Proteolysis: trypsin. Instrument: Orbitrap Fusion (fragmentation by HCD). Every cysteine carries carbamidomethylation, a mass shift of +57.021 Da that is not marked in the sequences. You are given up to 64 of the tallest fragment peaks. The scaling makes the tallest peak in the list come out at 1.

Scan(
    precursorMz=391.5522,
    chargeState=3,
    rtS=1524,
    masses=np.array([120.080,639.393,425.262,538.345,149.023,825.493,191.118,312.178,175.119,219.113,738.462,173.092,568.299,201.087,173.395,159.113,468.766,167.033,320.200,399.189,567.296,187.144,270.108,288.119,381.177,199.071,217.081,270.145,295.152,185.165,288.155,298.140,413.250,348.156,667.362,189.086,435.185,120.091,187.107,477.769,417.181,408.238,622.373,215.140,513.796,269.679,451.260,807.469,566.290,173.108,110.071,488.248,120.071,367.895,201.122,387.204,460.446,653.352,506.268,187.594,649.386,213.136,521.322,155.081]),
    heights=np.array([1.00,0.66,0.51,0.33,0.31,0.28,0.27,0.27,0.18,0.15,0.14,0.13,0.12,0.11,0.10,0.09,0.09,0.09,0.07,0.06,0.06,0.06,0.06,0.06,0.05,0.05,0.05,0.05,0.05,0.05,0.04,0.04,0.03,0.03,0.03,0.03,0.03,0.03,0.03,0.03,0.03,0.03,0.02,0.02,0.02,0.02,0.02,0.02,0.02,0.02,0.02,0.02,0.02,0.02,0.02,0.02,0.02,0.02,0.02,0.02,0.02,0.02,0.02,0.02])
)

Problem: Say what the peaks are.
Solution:
110.071 imm(H)
120.080 imm(F)
159.113 SV-28 internal
173.092 AE-28 internal
175.119 y1
187.107 SV internal
187.144 TI-28 internal
189.086 ES-28 internal
191.118 a2
199.071 ES-18 internal
201.087 AE internal
201.122 VT internal
213.136 y3^2
215.140 TI internal
217.081 ES internal
219.113 b2
269.679 y4^2
270.108 AES-18 internal
270.145 SVT-18 internal
288.119 AES internal
288.155 SVT internal
295.152 y2-17
312.178 y2
320.200 y5^2
348.156 b3
408.238 y3-17
413.250 y7^2
417.181 b4-18
425.262 y3
435.185 b4
468.766 y8-18^2
477.769 y8^2
521.322 y4-17
538.345 y4
639.393 y5
738.462 y6
825.493 y7

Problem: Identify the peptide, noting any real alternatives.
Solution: {"FAESVTIIHR": "99%"}

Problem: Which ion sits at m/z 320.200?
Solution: The signal at m/z 320.200 corresponds to y5^2, namely the last 5 residues (TIIHR), charge 2+.

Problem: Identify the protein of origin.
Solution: Thioredoxin reductase (trxB, A0A0D8FW26), residues 177 to 186.

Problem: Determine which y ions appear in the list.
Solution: y1, y2, y3, y4, y5, y6, y7 and y8.

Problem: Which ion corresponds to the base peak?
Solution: The ion at m/z 120.080 is imm(F), corresponding to the immonium ion of phenylalanine.